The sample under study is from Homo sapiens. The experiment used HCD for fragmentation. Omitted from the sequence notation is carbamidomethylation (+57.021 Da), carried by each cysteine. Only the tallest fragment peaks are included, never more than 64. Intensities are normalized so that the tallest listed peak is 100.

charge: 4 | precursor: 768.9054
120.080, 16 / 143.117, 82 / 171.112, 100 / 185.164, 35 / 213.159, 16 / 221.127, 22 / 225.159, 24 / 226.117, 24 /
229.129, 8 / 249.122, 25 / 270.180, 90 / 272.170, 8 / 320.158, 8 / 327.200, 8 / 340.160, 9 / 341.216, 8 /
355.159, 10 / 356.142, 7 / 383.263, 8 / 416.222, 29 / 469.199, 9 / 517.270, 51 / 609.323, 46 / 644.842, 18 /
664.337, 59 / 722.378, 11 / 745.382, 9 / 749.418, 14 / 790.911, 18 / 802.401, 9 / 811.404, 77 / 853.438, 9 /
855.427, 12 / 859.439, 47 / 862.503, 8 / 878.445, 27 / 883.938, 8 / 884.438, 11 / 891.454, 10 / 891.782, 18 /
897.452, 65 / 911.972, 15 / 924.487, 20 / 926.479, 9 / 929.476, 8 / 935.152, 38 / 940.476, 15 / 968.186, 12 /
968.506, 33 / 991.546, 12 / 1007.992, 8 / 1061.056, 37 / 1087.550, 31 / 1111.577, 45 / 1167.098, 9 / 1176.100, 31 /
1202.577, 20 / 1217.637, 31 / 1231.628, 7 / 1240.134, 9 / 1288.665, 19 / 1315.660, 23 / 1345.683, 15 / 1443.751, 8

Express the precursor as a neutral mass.
The calculation (m/z − 1.00728) × 4 returns 3071.592 Da.

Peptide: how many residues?
28 amino acid residues.

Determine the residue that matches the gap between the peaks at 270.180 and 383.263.
The residue mass of leucine or isoleucine (L/I) is 113.084, which matches the gap of 113.083.

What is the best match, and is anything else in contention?
1) AVVLGGPQETGQLLEHKLDYIFFTGSPR (prob. 0.99)

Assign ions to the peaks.
120.08: F immonium
143.12: a2
171.11: b2
185.16: int(VL-CO)
213.16: int(VL)
221.13: int(FT-CO)
226.12: int(PQ)
249.12: int(FT)
270.18: b3
272.17: y2
327.20: int(VLGG)
340.16: int(GGPQ)
355.16: int(PQE)
383.26: b4
416.22: y4
517.27: y5
664.34: y6
722.38: y12 2+
790.91: y13 2+
811.40: y7
855.43: y14 2+
859.44: y22 3+
878.45: y23 3+
897.45: y24 3+
911.97: y15 2+
924.49: y8
935.15: y25 3+
968.51: y16 2+
1061.06: y18 2+
1087.55: y9
1111.58: y19 2+
1167.10: y20-H2O 2+
1176.10: y20 2+
1202.58: y10
1240.13: y21 2+
1315.66: y11
1345.68: y24 2+
1443.75: y12

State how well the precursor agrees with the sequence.
m/z (calc) = 768.9093; error = -5.0 ppm.

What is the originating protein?
Aldehyde dehydrogenase family 3 member B2 (ALDH3B2, P48448), residues 83 to 110.

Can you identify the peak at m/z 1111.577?
Ion y19 2+ is the peak at m/z 1111.577: the last 19 residues (TGQLLEHKLDYIFFTGSPR), charge 2+.